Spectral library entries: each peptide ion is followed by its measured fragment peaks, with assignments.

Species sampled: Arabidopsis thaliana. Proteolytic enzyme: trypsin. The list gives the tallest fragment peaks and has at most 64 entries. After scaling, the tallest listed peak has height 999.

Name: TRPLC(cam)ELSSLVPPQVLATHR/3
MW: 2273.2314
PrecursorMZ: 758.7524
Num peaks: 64
171.112 23
175.118 66 y1
200.139 16
226.118 42 internal PQ
241.129 21 b2-NH3
258.155 27 b2
323.170 34 internal PPQ
325.187 22 internal PQV
379.186 31 b6^2+
403.735 17 y7-H2O^2+
404.231 32 y7-NH3^2+
413.227 35 y3
421.730 32
422.238 42 internal VPPQ
435.728 66 b7^2+
443.747 17
461.266 200 y8^2+
470.240 30 b8-H2O^2+
479.244 30 b8^2+
479.756 18
484.262 60 y4
501.282 19 y9-NH3^2+
504.751 77
509.793 999 y9^2+
513.756 81 b9-H2O^2+
522.761 33 b9^2+
535.322 21 internal PPQVL
570.298 73 b10-H2O^2+
579.303 29 b10^2+
586.298 31
597.346 84 y5
610.337 17
628.325 20 b5
628.839 19 b11^2+
629.336 27 b11^2+ isotope
696.414 102 y6
701.326 22
733.417 17
807.443 18 y7-NH3
824.472 57 y7
826.455 17
827.527 19
844.465 33
848.397 32
870.451 35 b7
904.499 19 y8-NH3
921.526 223 y8
939.474 17 b8-H2O
957.481 26 b8
958.509 21
961.482 24
1001.548 42 y9-NH3
1016.519 18 a9
1018.578 805 y9
1026.503 126 b9-H2O
1044.514 133 b9
1076.505 28
1117.647 49 y10
1129.603 95 a10
1157.598 225 b10
1228.672 247 a11
1256.665 368 b11
1318.612 33
1419.649 22
Reliability: 99%

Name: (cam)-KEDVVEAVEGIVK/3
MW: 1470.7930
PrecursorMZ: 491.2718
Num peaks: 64
147.112 139 y1
171.112 88 internal AV
173.092 28 internal EA-CO
183.149 62
186.123 60 b1
201.086 40 internal EA
201.123 49 internal VE-CO
228.170 30 y2-H2O
229.118 104 internal VE
246.180 245 y2
251.137 41
254.149 68
282.144 70 internal VEA-H2O
286.140 61 internal VEG
300.155 134 internal VEA
314.172 35 internal DVV
314.667 27 b5^2+
315.166 94 b2
322.702 87 y6^2+
344.145 51 internal EDV
357.177 57 internal AVEG
359.264 46 y3
371.229 61
379.189 77 b6^2+
399.223 78 internal VVEA
412.184 32 b3-H2O
413.165 25 b3-NH3
414.707 42 b7^2+
415.880 31
416.286 400 y4
430.192 171 b3
442.264 48
443.214 48 internal EDVV
455.212 35
468.207 46
470.261 73
484.240 163
486.224 28
501.265 124 a4
509.867 27
511.251 41 b4-H2O
527.318 116 y5-H2O
529.260 999 b4
545.328 720 y5
554.275 25
569.321 29
571.306 35
583.307 65
599.303 41
600.329 109
628.329 448 b5
640.292 38
644.397 450 y6
654.428 32
658.301 42
715.433 637 y7
729.354 64
757.371 374 b6
800.419 29
810.397 33 b7-H2O
826.465 170 y8-H2O
828.408 270 b7
844.475 531 y8
927.468 27 b8
Reliability: 85%
Close rivals: K(cam)EDVVEAVEGIVK, 5%

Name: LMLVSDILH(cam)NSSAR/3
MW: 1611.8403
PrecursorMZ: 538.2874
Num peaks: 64
148.061 21
158.092 11 y1-NH3
159.091 14
167.092 38
169.133 386
175.119 48 y1
183.795 14
185.164 126 internal LV-CO
187.107 14 internal VS
197.127 19
199.180 22
200.140 19
213.159 80 internal LV
217.137 554 a2
230.150 19
245.131 334 b2
284.088 14
294.180 24
299.062 22
301.062 20
316.151 25 internal SDI
330.958 12
333.187 16 y3
344.200 18 internal MLV
358.216 60 b3
364.675 89 y6^2+
367.383 15
403.232 20
415.219 55 internal LVSD
417.030 16
420.220 37 y4
421.217 86 y7^2+
429.232 19 internal SDIL
452.211 15
477.760 105 y8^2+
490.260 26
500.306 22
505.106 16
516.310 18
520.240 24
528.301 20
534.262 113 y5
535.271 117 y9^2+
578.788 639 y10^2+
619.320 27 y11-H2O^2+
621.325 15
628.323 644 y11^2+
663.383 46
675.856 33 y12-H2O^2+
676.354 47 y12-NH3^2+
684.864 999 y12^2+
690.372 16
728.342 212 y6
734.416 38
749.398 22
750.385 211 y13^2+
835.467 18
841.426 156 y7
954.517 38 y8
1069.537 24 y9
1139.556 25
1156.564 138 y10
1158.543 18
1255.648 18 y11
Reliability: 90%